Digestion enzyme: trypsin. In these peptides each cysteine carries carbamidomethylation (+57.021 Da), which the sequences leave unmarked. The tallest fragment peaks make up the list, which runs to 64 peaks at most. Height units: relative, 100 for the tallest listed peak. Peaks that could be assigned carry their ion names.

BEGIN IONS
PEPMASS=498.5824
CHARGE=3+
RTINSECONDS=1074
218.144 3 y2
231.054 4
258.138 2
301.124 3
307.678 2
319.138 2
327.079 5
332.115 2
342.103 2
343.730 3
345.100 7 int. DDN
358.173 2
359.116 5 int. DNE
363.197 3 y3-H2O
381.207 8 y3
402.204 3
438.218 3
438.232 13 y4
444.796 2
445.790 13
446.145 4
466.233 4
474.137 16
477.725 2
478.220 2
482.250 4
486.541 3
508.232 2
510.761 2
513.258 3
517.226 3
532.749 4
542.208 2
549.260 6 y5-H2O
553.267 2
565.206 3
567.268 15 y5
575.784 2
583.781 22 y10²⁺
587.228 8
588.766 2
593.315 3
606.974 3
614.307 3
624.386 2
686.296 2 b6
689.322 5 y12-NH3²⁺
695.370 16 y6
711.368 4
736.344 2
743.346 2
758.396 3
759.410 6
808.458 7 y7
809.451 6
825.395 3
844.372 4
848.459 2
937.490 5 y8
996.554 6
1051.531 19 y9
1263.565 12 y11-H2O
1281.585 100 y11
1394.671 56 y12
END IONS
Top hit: VIDDNELKEGYAK
Match probability: 0.99
PTMs: none; Chemical formula: C65H104N16O24; Calculated mass: 1492.7409 Da; Error: -10.4 ppm; Intensity explained: 64%; Cleavages seen: 11 of 12; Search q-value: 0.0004